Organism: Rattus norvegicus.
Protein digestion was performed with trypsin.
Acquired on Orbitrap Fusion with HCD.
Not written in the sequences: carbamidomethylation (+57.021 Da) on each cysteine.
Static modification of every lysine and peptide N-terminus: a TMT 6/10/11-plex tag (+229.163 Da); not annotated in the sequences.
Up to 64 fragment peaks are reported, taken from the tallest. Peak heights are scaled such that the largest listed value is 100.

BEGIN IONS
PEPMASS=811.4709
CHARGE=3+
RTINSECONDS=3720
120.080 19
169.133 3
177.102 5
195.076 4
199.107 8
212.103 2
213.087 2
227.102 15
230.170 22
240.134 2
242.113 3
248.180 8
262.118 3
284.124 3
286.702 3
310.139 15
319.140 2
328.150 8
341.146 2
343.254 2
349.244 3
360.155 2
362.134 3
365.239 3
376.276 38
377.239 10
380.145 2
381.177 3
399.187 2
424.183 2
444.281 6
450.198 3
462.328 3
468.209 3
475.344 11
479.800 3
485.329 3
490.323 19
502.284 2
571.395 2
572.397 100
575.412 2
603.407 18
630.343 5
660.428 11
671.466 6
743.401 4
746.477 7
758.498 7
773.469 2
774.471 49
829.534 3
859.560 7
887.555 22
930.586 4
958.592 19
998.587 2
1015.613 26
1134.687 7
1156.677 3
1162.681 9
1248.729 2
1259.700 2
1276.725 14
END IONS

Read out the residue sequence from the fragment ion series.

With m/z 811.4709 and charge 3+, the precursor has a neutral mass of 2431.391 Da.

Stepping through the y ions from the C-terminus, beginning from water plus a proton (19.018):
y1 376.276: +357.258 = K(+229.16)
y2 475.344: +99.068 = V
y3 572.397: +97.053 = P
y4 671.466: +99.069 = V
y5 758.498: +87.032 = S
y6 829.534: +71.036 = A
y7 930.586: +101.052 = T
y9 1156.677: +226.091 = a gap (could be E + P, in either order)
Difference between MH+ and the last y ion: 1275.72 = a gap, left open

The b series is read from the N-terminus and starts from a proton (1.007):
b1 377.239: +376.232 = F with the terminal +229.16
b2 490.323: +113.084 = L/I
b3 603.407: +113.084 = L/I
b4 660.428: +57.021 = G
b5 774.471: +114.043 = N
b6 887.555: +113.084 = L/I
b7 958.592: +71.037 = A
b8 1015.613: +57.021 = G
b9 1162.681: +147.068 = F
b10 1276.725: +114.044 = N

What the steps support is FLLGNLAGFN(226.091 Da)TASVPVK; they leave the rest open. Mass does not tell L from I, so L stands for either.

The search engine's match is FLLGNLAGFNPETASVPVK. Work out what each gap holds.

PE weighs 226.095, for the gap of 226.091.
Calculated mass 2431.388 Da; observed 2431.391 Da.

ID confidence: high, 99%
Peak annotations:
120.080 → Imm-F
199.107 → internal PE-CO
212.103 → internal NP
227.102 → internal PE
230.170 → intact tag
262.118 → internal FN
286.702 → y3 2+
310.139 → internal PET-H2O
319.140 → internal GFN
328.150 → internal PET
341.146 → internal NPE
349.244 → a1
376.276 → y1
377.239 → b1
399.187 → internal PETA
462.328 → a2
475.344 → y2
490.323 → b2
572.397 → y3
575.412 → a3
603.407 → b3
660.428 → b4
671.466 → y4
746.477 → a5
758.498 → y5
774.471 → b5
829.534 → y6
859.560 → a6
887.555 → b6
930.586 → y7
958.592 → b7
998.587 → b8-NH3
1015.613 → b8
1134.687 → a9
1156.677 → y9
1162.681 → b9
1248.729 → a10
1259.700 → b10-NH3
1276.725 → b10